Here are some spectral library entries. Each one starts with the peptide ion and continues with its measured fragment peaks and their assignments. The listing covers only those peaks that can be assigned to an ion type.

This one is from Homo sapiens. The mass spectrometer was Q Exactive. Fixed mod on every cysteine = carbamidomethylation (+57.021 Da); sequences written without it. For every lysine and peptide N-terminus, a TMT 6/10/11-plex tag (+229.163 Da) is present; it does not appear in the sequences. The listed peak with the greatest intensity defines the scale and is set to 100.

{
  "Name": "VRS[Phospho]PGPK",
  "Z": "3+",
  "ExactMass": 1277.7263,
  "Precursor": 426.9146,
  "productMz": [112.087, 230.170, 243.173, 277.684, 301.244, 326.212, 326.674, 329.239, 376.276, 394.257, 473.329, 530.351, 554.362, 627.404],
  "int": [53, 100, 14, 15, 9, 12, 4, 14, 30, 4, 37, 31, 5, 18],
  "assignment": ["imm(R-NH3)", "cleaved tag", "b2++", "b3-H3PO4++", "a1+", "b4-H3PO4++", "b3++", "b1+", "y1+", "parent-H3PO4+++", "y2+", "y3+", "b3-H3PO4+", "y4+"]
}
ID confidence: 99%

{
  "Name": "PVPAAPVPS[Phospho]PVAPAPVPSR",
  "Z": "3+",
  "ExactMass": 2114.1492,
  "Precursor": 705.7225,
  "productMz": [112.087, 157.108, 158.093, 175.119, 230.170, 240.135, 266.150, 268.166, 337.187, 342.177, 359.204, 365.218, 398.296, 426.291, 461.179, 555.326, 566.385, 594.381, 626.362, 637.423, 665.419, 723.415, 762.469, 794.451, 833.545, 861.541, 990.574, 1156.652],
  "int": [11, 5, 8, 48, 43, 12, 44, 11, 6, 13, 26, 6, 26, 80, 10, 38, 7, 34, 10, 12, 61, 100, 11, 28, 19, 33, 7, 7],
  "assignment": ["imm(R-NH3)", "y1-H2O+", "y1-NH3+", "y1+", "cleaved tag", "int PAA", "int PAP", "int VPA", "int PAAP", "y3-NH3+", "y3+", "int APVP", "a2+", "b2+", "int PVPS[Phospho]", "y5+", "a4+", "b4+", "y6+", "a5+", "b5+", "y7+", "b6+", "y8+", "a7+", "b7+", "y10+", "y12-H3PO4+"]
}
ID confidence: 99%

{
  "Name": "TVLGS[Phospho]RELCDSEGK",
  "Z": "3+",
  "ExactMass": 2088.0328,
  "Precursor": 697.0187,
  "productMz": [102.055, 112.087, 133.043, 230.170, 303.223, 331.217, 376.275, 402.291, 412.275, 430.286, 433.297, 543.371, 562.339, 600.391, 649.371, 664.358, 671.853, 764.400, 830.926, 924.429],
  "int": [12, 4, 5, 100, 7, 23, 39, 6, 3, 14, 36, 12, 8, 3, 46, 20, 13, 9, 3, 5],
  "assignment": ["imm(E)", "imm(R-NH3)", "imm(C(cam))", "cleaved tag", "a1+", "b1+", "y1+", "a2+", "b2-H2O+", "b2+", "y2+", "b3+", "y3+", "b4+", "y4+", "parent-H3PO4+++", "b10-H3PO4++", "y5+", "y13-H3PO4++", "y6+"]
}
ID confidence: 99%